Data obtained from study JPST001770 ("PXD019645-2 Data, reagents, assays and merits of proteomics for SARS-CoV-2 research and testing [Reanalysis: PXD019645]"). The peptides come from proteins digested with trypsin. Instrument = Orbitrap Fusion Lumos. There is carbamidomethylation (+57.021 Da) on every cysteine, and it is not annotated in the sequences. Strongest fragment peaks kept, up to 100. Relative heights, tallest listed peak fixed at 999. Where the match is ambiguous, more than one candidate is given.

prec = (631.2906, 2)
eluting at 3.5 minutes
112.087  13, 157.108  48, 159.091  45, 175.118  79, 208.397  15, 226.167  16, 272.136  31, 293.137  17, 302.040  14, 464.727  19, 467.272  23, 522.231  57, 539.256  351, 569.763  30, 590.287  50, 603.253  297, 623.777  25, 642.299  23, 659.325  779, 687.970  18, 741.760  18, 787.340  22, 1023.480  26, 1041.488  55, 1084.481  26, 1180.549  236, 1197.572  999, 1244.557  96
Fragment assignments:
| m/z | ion |
|---|---|
| 175.118 | y1 +R |
| 659.325 | y5 |
| 603.253 | b5 |
| 787.340 | b7 +PS |
| 157.108 | y1-H2O |
| 272.136 | y2-NH3 |
| 642.299 | y5-NH3 |
| 539.256 | b5-CH4SO |
| 226.167 | a2 |
| 112.087 | R-NH3 immonium |
| 159.091 | W immonium |
Proposed peptides:
1) RPM[Oxidation]SDPSWNR (prob. 90%)
Formula: C52H80N18O17S; Calculated monoisotopic mass: 1260.5670 Da; Precursor error: -0.2 ppm; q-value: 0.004